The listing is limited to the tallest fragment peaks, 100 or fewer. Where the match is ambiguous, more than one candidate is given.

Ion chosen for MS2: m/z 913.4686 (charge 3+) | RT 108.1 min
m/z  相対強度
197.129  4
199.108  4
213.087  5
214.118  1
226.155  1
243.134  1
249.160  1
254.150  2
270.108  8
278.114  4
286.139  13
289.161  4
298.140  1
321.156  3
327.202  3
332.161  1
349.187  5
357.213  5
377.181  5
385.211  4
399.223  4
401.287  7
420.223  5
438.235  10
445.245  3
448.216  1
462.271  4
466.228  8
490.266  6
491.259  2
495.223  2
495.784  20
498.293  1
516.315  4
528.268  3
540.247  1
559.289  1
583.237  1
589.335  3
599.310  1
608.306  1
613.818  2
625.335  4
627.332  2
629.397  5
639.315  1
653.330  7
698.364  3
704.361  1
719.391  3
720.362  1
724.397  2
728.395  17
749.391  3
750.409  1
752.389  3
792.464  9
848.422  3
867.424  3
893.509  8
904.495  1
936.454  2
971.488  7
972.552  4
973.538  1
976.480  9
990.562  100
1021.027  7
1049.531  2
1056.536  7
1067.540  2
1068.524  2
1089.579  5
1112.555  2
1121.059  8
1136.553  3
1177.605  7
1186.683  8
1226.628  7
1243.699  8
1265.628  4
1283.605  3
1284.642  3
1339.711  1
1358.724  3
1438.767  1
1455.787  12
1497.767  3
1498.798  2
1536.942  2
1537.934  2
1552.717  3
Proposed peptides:
* YGGVLYVDSLSEPDGPVPTYLDLLR, 99%
Modifications: none
Error: -0.4 ppm
Matched intensity: 63%
Backbone bonds with an ion: 16 of 24
Protein: Periplasmic solute binding protein (Pden_1259, A1B1H0)
Position in protein: 264-288
Protein's organism: Paracoccus denitrificans
Measured neutral mass: 2737.384 Da
Peaks accounted for: 401.287 (y3), 516.315 (y4), 629.397 (y5), 792.464 (y6), 893.509 (y7), 990.562 (y8), 495.784 (y8++), 1186.683 (y10), 1243.699 (y11), 1358.724 (y12), 1455.787 (y13), 728.395 (y13++), 278.114 (b3), 377.181 (b4), 490.266 (b5), 653.330 (b6), 867.424 (b8), 1067.540 (b10), 1283.605 (b12), 1552.717 (b15), 972.552 (y8-H2O), 973.538 (y8-NH3), 1438.767 (y13-NH3), 719.391 (y13-H2O++), 936.454 (b9-H2O), 1049.531 (b10-H2O), 1136.553 (b11-H2O), 349.187 (a4), 462.271 (a5), 625.335 (a6), 197.129 (internal PV), 199.108 (internal PT), 213.087 (internal PD), 214.118 (internal GGV), 254.150 (internal GPV), 270.108 (internal PDG), 327.202 (internal GGVL), 466.228 (internal PDGPV)
Likely interfering peptide: VADVLEAVDETVSALHIGAGASGGISGSR, charge 3, m/z 913.47; its peaks: 286.139 (b3), 498.293 (b5), 627.332 (b6), 720.362 (y8), 848.422 (y10), 976.480 (y12), 1226.628 (y14), 1339.711 (y15), 1497.767 (y17)

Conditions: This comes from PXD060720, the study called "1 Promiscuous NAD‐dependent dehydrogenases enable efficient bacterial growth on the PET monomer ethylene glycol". Sample from Paracoccus denitrificans SD1. Recorded for this sample: material: cells. The proteins underwent trypsin digestion. Note that the data were acquired on Orbitrap Exploris 480 with HCD fragmentation.